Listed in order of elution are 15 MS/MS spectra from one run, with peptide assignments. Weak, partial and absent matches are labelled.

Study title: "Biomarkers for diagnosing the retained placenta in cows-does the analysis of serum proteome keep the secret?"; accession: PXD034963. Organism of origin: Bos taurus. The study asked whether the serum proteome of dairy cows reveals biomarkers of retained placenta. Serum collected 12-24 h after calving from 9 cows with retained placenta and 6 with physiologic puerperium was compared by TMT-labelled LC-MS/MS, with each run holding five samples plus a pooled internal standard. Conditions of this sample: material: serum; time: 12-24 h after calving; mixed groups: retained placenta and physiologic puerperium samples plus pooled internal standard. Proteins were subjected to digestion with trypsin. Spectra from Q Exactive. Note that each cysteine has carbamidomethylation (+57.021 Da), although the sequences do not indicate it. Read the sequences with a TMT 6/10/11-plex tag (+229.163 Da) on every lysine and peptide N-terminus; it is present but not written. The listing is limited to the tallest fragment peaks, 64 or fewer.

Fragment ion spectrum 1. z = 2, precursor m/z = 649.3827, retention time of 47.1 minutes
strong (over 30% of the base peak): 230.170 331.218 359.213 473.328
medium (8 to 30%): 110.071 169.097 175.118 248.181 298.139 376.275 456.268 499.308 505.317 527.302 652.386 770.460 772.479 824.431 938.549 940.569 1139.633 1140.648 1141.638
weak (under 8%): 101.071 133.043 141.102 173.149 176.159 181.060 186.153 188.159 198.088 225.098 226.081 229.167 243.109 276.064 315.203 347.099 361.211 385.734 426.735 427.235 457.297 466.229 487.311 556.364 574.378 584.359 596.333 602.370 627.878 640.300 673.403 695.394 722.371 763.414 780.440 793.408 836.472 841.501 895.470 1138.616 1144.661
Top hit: EPAPAEPK as its M+1 isotope
Est. probability: 99%
Lower-ranked matches: -
PTMs: only the fixed ones
Calculated mass: 1295.7491 Da
Bonds covered: 7 of 7
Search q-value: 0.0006
Fragment matches:
376.275	y1 +K
473.328	y2 +P
602.370	y3 +E
673.403	y4 +A
770.460	y5 +P
385.734	y5 2+
841.501	y6 +A
938.549	y7 +P
359.213	b1 +E
456.268	b2 +P
527.302	b3 +A
695.394	b5 +PA
824.431	b6 +E
584.359	y3-H2O
331.218	a1
499.308	a3
141.102	int. PA-CO
169.097	int. PA
298.139	int. PAE
466.229	int. PAPAE
230.170	intact tag

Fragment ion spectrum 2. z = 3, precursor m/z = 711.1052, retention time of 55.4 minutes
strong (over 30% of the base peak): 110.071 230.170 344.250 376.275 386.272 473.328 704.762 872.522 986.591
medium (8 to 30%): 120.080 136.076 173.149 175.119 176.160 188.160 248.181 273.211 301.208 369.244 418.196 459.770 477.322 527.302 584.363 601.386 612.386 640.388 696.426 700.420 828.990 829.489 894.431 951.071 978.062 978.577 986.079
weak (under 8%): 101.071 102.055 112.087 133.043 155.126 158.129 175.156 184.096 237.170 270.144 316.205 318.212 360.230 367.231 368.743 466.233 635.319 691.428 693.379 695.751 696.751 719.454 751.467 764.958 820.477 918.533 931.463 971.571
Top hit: RPPRPPSPISTIQPK as its M+2 isotope
Est. probability: 65%
Lower-ranked matches: -
Fragment matches:
376.275	y1 +K
473.328	y2 +P
237.170	y2 2+
601.386	y3 +Q
872.522	y14 2+
386.272	b1 +R
368.743	b4 2+ +PPR
764.958	b12 2+
828.990	b13 2+ +Q
584.363	y3-NH3
719.454	b4-NH3
360.230	b4-NH3 2+
820.477	b13-NH3 2+
704.762	precursor-NH3 3+
101.071	imm Q
112.087	imm R-NH3
230.170	intact tag
369.244	b4 2+ 13C
829.489	b13 2+ 13C

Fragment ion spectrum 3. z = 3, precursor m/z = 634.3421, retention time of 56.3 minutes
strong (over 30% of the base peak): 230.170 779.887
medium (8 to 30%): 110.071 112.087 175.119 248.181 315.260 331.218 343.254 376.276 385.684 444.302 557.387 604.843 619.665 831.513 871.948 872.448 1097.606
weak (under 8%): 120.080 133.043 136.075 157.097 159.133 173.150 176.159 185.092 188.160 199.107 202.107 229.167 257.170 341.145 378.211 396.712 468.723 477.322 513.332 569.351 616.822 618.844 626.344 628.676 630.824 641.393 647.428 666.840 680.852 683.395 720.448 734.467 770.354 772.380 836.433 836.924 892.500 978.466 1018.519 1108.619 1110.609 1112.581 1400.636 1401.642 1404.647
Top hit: LPENVTPEEQHK and a sodium ion in place of a proton (+21.982 Da), position not fixed by the fragments
Est. probability: 90%
Lower-ranked matches: -
Fragment matches:
376.276	y1 +K
513.332	y2 +H
257.170	y2 2+
641.393	y3 +Q
396.712	y4 2+ +E(na)
1018.519	y6 +PE
666.840	y9 2+ +NVT
779.887	y11 2+ +PE
343.254	b1 +L
569.351	b3 +PE
683.395	b4 +N
315.260	a1
341.145	int. PEN
110.071	imm H
230.170	intact tag

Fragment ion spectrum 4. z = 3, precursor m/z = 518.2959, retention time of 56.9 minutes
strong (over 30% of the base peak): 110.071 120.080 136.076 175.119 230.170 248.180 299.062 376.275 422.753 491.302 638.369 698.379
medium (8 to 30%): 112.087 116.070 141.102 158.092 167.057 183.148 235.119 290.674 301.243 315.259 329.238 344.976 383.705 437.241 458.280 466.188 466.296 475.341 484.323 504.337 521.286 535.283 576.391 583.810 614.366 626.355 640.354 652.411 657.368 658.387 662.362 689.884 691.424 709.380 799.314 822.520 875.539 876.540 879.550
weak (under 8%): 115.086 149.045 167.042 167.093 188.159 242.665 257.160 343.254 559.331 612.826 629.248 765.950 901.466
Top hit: unknown

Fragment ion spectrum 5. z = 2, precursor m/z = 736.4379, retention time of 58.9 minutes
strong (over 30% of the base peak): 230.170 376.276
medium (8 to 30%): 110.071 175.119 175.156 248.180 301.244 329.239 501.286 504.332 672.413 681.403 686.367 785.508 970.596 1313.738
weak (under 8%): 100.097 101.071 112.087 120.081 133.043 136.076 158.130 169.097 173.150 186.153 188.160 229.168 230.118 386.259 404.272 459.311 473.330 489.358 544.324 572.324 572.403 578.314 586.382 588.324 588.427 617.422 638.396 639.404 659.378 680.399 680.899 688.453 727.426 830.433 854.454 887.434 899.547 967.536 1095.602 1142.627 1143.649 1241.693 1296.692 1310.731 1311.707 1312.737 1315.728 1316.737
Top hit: VGDANPALQK as its M+1 isotope
Est. probability: 99%
Lower-ranked matches: -
PTMs: only the fixed ones
Calculated mass: 1469.8608 Da
Bonds covered: 9 of 9
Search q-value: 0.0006
Fragment matches:
376.276	y1 +K
504.332	y2 +Q
617.422	y3 +L
688.453	y4 +A
785.508	y5 +P
899.547	y6 +N
970.596	y7 +A
1142.627	y9 +GD
329.239	b1 +V
386.259	b2 +G
501.286	b3 +D
572.324	b4 +A
686.367	b5 +N
854.454	b7 +PA
967.536	b8 +L
1095.602	b9 +Q
301.244	a1
727.426	precursor-NH3 2+
101.071	imm Q
230.170	intact tag

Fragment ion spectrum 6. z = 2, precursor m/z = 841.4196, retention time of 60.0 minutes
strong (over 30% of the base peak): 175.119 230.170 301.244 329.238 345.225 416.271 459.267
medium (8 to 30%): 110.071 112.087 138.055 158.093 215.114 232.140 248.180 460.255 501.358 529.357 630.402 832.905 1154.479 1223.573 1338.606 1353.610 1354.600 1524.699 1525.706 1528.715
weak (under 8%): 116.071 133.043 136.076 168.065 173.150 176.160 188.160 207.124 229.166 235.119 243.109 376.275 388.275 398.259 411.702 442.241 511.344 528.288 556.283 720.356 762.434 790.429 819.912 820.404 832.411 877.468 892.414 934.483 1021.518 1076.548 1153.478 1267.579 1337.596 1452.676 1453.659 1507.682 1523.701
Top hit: VSITCSGSSN(deam)NIGR
Est. probability: 98%
Lower-ranked matches: -
PTMs: deamidation on N10
Calculated mass: 1680.8304 Da
Bonds covered: 12 of 13
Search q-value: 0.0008
Fragment matches:
175.119	y1 +R
232.140	y2 +G
345.225	y3 +I
459.267	y4 +N
892.414	y9
1153.478	y11 +TC
1353.610	y13 +SI
329.238	b1 +V
416.271	b2 +S
529.357	b3 +I
630.402	b4 +T
790.429	b5 +C
877.468	b6 +S
934.483	b7 +G
1021.518	b8 +S
1223.573	b10 +SN(deam)
1337.596	b11 +N
158.093	y1-NH3
215.114	y2-NH3
442.241	y4-NH3
398.259	b2-H2O
511.344	b3-H2O
301.244	a1
388.275	a2
501.358	a3
762.434	a5
832.411	precursor-H2O 2+
832.905	precursor-NH3 2+
112.087	imm R-NH3
133.043	imm C(cam)
230.170	intact tag

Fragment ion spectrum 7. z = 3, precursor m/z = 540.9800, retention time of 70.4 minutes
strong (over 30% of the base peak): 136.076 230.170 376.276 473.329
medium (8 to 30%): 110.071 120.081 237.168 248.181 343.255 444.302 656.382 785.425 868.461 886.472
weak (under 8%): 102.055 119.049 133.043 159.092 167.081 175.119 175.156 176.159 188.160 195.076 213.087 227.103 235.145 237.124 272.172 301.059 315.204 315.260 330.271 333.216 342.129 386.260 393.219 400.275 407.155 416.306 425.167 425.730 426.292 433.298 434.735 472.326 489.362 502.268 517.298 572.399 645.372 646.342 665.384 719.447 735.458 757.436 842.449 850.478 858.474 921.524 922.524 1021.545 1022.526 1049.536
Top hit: LTPDETYVPK
Est. probability: 99%
Lower-ranked matches: -
PTMs: only the fixed ones
Calculated mass: 1619.9176 Da
Bonds covered: 8 of 9
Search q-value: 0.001
Fragment matches:
376.276	y1 +K
473.329	y2 +P
237.168	y2 2+
572.399	y3 +V
735.458	y4 +Y
343.255	b1 +L
444.302	b2 +T
656.382	b4 +PD
785.425	b5 +E
886.472	b6 +T
1049.536	b7 +Y
426.292	b2-H2O
868.461	b6-H2O
315.260	a1
416.306	a2
858.474	a6
1021.545	a7
213.087	int. PD
342.129	int. PDE
102.055	imm E
136.076	imm Y
230.170	intact tag

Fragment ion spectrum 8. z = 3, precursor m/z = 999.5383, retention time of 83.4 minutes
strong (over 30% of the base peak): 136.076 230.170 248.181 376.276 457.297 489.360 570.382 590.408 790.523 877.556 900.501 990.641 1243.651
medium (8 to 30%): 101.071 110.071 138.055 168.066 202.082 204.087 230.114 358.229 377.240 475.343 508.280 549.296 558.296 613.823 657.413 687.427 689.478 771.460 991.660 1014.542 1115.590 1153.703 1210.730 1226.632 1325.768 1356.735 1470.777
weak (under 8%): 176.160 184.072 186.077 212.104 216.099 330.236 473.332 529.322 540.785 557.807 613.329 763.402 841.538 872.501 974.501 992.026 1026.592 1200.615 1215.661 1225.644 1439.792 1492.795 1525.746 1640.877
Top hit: QVLSNENTQLNSNN(deam)GYLSTVTIK
Est. probability: 90%
Lower-ranked matches: QVLSNENTQLNSN(deam)NGYLSTVTIK, probability 5%
Too few site-determining ions to place the modification firmly.
PTMs: deamidation on N14
Calculated mass: 2995.5868 Da
Bonds covered: 21 of 22
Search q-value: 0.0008
Fragment matches (top candidate):
376.276	y1 +K
489.360	y2 +I
590.408	y3 +T
689.478	y4 +V
790.523	y5 +T
877.556	y6 +S
990.641	y7 +L
1153.703	y8 +Y
1210.730	y9 +G
1439.792	y11 +NN(deam)
1640.877	y13 +NS
992.026	y16 2+ +TQL
358.229	b1 +Q
457.297	b2 +V
570.382	b3 +L
657.413	b4 +S
771.460	b5 +N
900.501	b6 +E
1014.542	b7 +N
1115.590	b8 +T
1243.651	b9 +Q
1356.735	b10 +L
1470.777	b11 +N
1225.644	b9-H2O
1226.632	b9-NH3
330.236	a1
872.501	a6
1215.661	a9
184.072	int. SN-H2O
202.082	int. SN
212.104	int. TQ-H2O
216.099	int. NT
230.114	int. TQ
101.071	imm Q
136.076	imm Y
230.170	intact tag

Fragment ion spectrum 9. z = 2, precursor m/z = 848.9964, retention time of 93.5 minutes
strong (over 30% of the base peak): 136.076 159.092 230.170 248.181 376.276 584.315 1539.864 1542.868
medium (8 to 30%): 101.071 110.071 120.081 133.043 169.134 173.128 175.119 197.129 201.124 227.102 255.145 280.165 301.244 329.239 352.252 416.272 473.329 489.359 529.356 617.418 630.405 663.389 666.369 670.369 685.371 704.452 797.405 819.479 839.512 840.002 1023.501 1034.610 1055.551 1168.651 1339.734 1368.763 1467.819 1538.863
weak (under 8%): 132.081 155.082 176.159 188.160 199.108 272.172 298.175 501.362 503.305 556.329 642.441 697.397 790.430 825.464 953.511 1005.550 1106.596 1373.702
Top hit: VSILAAIDEASK and a sodium ion in place of a proton (+21.982 Da), position not fixed by the fragments
Est. probability: 90%
Lower-ranked matches: -
Fragment matches:
376.276	y1 +K
663.389	y4 +EAS
1055.551	y8
1168.651	y9 +L
1368.763	y11 +SI
329.239	b1 +V
416.272	b2 +S
529.356	b3 +I
642.441	b4 +L
1034.610	b8
301.244	a1
501.362	a3
840.002	precursor-H2O 2+
230.170	intact tag

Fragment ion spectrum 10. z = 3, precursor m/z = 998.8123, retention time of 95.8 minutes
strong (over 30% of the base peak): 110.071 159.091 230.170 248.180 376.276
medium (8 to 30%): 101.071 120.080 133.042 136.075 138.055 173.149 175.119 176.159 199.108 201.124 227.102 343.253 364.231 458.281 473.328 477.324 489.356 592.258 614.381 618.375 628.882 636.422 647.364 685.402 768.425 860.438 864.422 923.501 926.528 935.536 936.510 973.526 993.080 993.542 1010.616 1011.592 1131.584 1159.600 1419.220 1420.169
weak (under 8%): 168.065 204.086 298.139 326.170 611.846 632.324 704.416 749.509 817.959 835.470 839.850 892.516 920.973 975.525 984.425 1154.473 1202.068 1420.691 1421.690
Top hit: CSDGWGFDATTLDEHGNMLFLK + a sodium ion in place of a proton (+21.982 Da) (site open)
Est. probability: 40%
Lower-ranked matches: -
Fragment matches:
376.276	y1 +K
489.356	y2 +L
636.422	y3 +F
749.509	y4 +L
920.973	y14 2+
1202.068	y19 2+
592.258	b3 +CSD
1154.473	b8
110.071	imm H
120.080	imm F
133.042	imm C(cam)
159.091	imm W
230.170	intact tag

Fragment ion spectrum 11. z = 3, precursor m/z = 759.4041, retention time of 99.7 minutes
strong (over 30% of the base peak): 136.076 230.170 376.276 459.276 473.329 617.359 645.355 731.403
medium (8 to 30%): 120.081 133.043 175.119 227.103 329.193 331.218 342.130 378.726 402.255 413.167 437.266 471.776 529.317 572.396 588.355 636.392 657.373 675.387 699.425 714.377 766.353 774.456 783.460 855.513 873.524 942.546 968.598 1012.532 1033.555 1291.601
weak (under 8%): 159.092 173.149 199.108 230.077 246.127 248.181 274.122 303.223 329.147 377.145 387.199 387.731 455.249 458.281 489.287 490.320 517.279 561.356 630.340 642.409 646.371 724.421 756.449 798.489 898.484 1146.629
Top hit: EVALGVGIP(ox)EDAIFTMPDR as its M+1 isotope
Est. probability: 35%
Lower-ranked matches: EVALGVGIPEDAIFTM(ox)PDR as its M+1 isotope, probability 30%
Too few site-determining ions to place the modification firmly.
Fragment matches (top candidate):
175.119	y1 +R
387.199	y3 +PD
766.353	y6 +FTM
458.281	b2 +EV
529.317	b3 +A
699.425	b5 +LG
798.489	b6 +V
855.513	b7 +G
968.598	b8 +I
331.218	a1
120.081	imm F
230.170	intact tag

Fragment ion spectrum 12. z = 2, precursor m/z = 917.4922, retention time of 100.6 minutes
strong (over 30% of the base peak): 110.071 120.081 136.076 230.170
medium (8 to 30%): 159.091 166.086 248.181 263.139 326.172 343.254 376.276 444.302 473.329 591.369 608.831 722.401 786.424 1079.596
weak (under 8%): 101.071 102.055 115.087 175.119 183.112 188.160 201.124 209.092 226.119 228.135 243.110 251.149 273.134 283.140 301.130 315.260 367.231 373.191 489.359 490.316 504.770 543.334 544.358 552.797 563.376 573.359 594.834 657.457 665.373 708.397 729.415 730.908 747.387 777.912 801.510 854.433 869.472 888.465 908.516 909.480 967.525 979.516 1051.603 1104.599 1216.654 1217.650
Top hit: LTFPLDYHLNQPF
Est. probability: 99%
Lower-ranked matches: -
PTMs: only the fixed ones
Calculated mass: 1832.9664 Da
Bonds covered: 10 of 12
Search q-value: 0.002
Fragment matches:
166.086	y1 +F
263.139	y2 +P
343.254	b1 +L
444.302	b2 +T
591.369	b3 +F
801.510	b5 +PL
1079.596	b7 +DY
1216.654	b8 +H
608.831	b8 2+
665.373	b9 2+ +L
722.401	b10 2+ +N
786.424	b11 2+ +Q
573.359	b3-H2O
777.912	b11-NH3 2+
315.260	a1
563.376	a3
1051.603	a7
226.119	int. QP
228.135	int. LN
243.110	int. NQ
251.149	int. HL
273.134	int. YH-CO
301.130	int. YH
326.172	int. PLD
101.071	imm Q
110.071	imm H
120.081	imm F
136.076	imm Y
230.170	intact tag
1217.650	b8 13C

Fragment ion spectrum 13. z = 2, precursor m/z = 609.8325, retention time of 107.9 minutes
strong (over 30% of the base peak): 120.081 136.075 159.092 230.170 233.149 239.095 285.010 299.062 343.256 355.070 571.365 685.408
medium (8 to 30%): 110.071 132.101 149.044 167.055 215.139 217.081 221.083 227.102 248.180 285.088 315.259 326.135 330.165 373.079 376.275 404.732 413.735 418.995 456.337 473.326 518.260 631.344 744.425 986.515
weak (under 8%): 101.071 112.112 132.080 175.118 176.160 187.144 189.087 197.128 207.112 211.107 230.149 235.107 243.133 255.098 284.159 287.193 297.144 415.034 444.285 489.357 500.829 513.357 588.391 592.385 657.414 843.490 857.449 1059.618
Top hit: LLDNWDTL
Est. probability: 99%
Lower-ranked matches: -
PTMs: only the fixed ones
Calculated mass: 1217.6495 Da
Bonds covered: 6 of 7
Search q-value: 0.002
Fragment matches:
132.101	y1 +L
233.149	y2 +T
343.256	b1 +L
456.337	b2 +L
571.365	b3 +D
685.408	b4 +N
986.515	b6 +WD
215.139	y2-H2O
330.165	y3-H2O
315.259	a1
657.414	a4
159.092	imm W
230.170	intact tag

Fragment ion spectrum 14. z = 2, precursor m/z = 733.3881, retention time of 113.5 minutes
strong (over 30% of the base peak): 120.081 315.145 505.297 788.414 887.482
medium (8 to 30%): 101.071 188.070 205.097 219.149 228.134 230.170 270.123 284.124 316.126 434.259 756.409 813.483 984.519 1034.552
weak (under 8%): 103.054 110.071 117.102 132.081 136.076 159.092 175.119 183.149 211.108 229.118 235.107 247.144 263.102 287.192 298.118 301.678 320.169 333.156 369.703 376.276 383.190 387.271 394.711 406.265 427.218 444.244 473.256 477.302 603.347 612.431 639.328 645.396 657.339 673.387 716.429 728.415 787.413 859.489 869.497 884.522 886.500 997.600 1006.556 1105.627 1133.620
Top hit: GFAPADVFVQW
Est. probability: 99%
Lower-ranked matches: -
PTMs: only the fixed ones
Calculated mass: 1464.7604 Da
Bonds covered: 9 of 10
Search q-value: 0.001
Fragment matches:
205.097	y1 +W
333.156	y2 +Q
287.192	b1 +G
434.259	b2 +F
505.297	b3 +A
673.387	b5 +PA
788.414	b6 +D
887.482	b7 +V
1034.552	b8 +F
1133.620	b9 +V
315.145	y2-H2O
316.126	y2-NH3
406.265	a2
477.302	a3
645.396	a5
859.489	a7
1006.556	a8
1105.627	a9
219.149	int. VF-CO
228.134	int. VQ
247.144	int. VF
284.124	int. PAD
383.190	int. PADV
101.071	imm Q
120.081	imm F
159.092	imm W
230.170	intact tag

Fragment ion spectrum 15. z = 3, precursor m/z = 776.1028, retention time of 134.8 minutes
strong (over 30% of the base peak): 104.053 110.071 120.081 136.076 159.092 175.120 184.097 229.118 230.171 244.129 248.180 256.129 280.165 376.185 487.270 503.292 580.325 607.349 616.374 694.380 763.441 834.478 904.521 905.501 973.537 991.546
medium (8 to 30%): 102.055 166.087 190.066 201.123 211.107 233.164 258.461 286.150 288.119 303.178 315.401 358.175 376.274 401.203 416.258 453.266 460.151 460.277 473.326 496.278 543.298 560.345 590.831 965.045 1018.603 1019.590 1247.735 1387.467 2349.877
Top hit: VMFSPLSVSMALAFLSLGAR
Est. probability: 99%
Lower-ranked matches: -
PTMs: only the fixed ones
Calculated mass: 2325.2792 Da
Bonds covered: 13 of 19
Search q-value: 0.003
Fragment matches:
175.120	y1 +R
303.178	y3 +GA
416.258	y4 +L
503.292	y5 +S
616.374	y6 +L
763.441	y7 +F
834.478	y8 +A
1018.603	y10 +AL
460.277	b2 +VM
607.349	b3 +F
694.380	b4 +S
904.521	b6 +PL
991.546	b7 +S
286.150	y3-NH3
973.537	b7-H2O
201.123	int. LS
104.053	imm M
120.081	imm F
230.171	intact tag